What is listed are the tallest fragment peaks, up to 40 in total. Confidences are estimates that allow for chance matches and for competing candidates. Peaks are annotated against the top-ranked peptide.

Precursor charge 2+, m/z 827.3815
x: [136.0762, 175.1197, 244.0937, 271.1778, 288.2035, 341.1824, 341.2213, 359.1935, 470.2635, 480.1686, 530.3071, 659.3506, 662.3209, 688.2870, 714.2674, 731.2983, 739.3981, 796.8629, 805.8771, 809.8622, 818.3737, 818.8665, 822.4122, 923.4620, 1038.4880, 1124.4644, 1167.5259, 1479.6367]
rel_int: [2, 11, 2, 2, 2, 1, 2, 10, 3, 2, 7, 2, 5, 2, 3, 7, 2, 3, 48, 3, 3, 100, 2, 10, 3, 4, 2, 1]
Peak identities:
- 175.1197: y1 +R
- 288.2035: y2 +I
- 530.3071: y4 +NQ
- 659.3506: y5 +E
- 822.4122: y6 +Y
- 923.4620: y7 +T
- 1038.4880: y8 +D
- 1167.5259: y9 +E
- 662.3209: y10^2 +R
- 731.2983: b6
- 1479.6367: b12
- 271.1778: y2-NH3
- 714.2674: b6-NH3
- 818.3737: p-H2O^2
- 818.8665: p-NH3^2
- 244.0937: int EN
- 136.0762: imm. Y
Sequences that fit:
1. [+43.0058]-ASEREDTYENQIR: strong
Monoisotopic mass: 1652.7390 Da
Share of listed intensity explained: 68%
Bonds covered: 9 of 12
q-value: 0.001
Protein: Tropomyosin (NEMVEDRAFT_v1g237239, Q6S5G5)

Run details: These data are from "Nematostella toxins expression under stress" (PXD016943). Origin (species): Nematostella vectensis. Recorded for this sample: material: whole polyps (3 females pooled); strain: North Carolina population; treatment: control (20 °C, normal conditions). The proteins underwent trypsin digestion. MS2 spectra: HCD, acquired on Q Exactive.